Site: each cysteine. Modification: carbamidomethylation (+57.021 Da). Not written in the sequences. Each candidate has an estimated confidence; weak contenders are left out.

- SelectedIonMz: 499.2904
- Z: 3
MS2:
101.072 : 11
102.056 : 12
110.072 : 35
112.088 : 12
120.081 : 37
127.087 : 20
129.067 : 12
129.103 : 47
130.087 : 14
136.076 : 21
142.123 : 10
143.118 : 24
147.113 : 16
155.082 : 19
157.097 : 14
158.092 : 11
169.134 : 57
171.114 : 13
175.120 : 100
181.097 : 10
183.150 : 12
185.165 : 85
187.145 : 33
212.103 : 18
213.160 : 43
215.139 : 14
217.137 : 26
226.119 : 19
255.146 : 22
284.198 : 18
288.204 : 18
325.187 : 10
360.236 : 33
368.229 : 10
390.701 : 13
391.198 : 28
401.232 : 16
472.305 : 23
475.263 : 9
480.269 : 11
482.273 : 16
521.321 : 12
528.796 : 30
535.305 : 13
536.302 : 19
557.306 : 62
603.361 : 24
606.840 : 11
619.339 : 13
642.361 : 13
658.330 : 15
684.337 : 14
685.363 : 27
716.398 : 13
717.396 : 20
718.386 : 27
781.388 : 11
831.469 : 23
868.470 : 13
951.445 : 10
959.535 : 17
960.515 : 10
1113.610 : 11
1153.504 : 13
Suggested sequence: VLAVGPGALDKDGKR - 0.99
PTMs: none; Formula: C65H114N20O20; Calculated monoisotopic mass: 1494.8518 Da; Matched intensity: 42%; Bonds covered: 11 of 14; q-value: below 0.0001; Source protein: Chaperonin (NCU04334, Q7RX42); Position in protein: 48-62
Fragment assignments:
175.12 → y1
185.17 → a2
557.31 → y11^2
213.16 → b2
360.24 → y3
528.80 → y10^2
718.39 → y6
603.36 → y5
831.47 → y7
226.12 → PGA internal
212.10 → GPG internal
284.20 → b3
959.54 → y9
642.36 → y13^2
112.09 → imm(R-NH3)
480.27 → y9^2
606.84 → y12^2
1113.61 → y11
158.09 → y1-NH3
325.19 → AVGP internal
475.26 → y4

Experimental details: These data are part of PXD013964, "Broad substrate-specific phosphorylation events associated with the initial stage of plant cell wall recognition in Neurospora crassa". Origin (species): Neurospora crassa. The sample: strain: FGSC 2489; genotype: wild type; medium: Vogel's salts, pre-grown on 2% sucrose; treatment: D-xylose; dose: 2 mM; time: 2 minute. The protease used was trypsin. Source instrument: Q Exactive.